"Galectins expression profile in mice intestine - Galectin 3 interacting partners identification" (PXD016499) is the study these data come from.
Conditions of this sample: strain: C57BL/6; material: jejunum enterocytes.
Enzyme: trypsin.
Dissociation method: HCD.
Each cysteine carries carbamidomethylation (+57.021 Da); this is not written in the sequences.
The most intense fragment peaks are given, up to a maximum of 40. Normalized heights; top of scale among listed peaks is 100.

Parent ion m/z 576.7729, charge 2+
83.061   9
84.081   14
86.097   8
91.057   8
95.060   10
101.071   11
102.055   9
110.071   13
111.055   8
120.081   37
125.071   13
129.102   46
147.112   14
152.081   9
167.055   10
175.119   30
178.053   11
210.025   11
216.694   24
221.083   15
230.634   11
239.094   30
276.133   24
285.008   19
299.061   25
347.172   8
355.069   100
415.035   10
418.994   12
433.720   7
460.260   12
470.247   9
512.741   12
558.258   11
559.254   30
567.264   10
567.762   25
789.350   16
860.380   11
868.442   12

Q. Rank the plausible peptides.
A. {"GAFASSGDRER": 0.99}

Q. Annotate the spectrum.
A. 101.07 is a2; 102.06 is imm(E); 111.06 is b2-H2O; 120.08 is imm(F); 175.12 is y1; 276.13 is b3; 347.17 is b4; 460.26 is y3; 512.74 is y9²⁺; 558.26 is y4-NH3; 567.76 is parent-H2O²⁺; 789.35 is y7-NH3; 860.38 is y8-NH3

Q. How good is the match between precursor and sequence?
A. The m/z should be 576.7733 in theory, so the error is -0.6 ppm.

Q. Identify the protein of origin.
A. Tapasin-related protein (Tapbpl, Q8VD31), residues 53 to 63.